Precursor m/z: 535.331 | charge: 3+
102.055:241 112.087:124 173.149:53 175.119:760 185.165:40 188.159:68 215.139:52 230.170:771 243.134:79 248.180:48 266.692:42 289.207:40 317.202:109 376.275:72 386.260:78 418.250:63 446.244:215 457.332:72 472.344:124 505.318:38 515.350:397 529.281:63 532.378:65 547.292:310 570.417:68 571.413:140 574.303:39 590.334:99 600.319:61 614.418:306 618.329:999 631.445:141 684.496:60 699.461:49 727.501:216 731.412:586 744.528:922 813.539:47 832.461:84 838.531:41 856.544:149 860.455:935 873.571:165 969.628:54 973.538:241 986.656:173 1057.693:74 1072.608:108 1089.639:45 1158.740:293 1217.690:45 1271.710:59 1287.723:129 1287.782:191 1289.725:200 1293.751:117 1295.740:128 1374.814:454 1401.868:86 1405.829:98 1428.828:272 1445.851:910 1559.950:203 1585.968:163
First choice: [+229.1629]-SETALELVK[+229.1629]R (almost certain)
Elemental formula: C65[13C]8H128N16[15N]2O21
Monoisotopic mass: 1602.9711 Da
Explained intensity: 71%
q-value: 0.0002
Organism: Staphylococcus aureus
Precursor neutral mass: 1602.971 Da
Fragment ions:
Imm-E: 102.055
Imm-R-NH3: 112.087
y1: 175.119
int LE-CO: 215.139
tag ion: 230.170
int LE: 243.134
y2^2: 266.692
a1: 289.207
b1: 317.202
a2: 418.250
b2: 446.244
int VK[+229.1629]: 457.332
y2-NH3: 515.350
b3-H2O: 529.281
y2: 532.378
b3: 547.292
int LVK[+229.1629]: 570.417
a4: 590.334
b4-H2O: 600.319
y3-NH3: 614.418
b4: 618.329
y3: 631.445
int ELVK[+229.1629]: 699.461
y4-NH3: 727.501
b5: 731.412
y4: 744.528
a6: 832.461
y5-NH3: 856.544
b6: 860.455
y5: 873.571
y6-NH3: 969.628
b7: 973.538
y6: 986.656
y7: 1057.693
b8: 1072.608
y8: 1158.740
y9: 1287.782

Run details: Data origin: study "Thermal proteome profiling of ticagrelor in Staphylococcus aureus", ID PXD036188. The material is from Staphylococcus aureus. enzyme=trypsin. Which instrument? Q Exactive.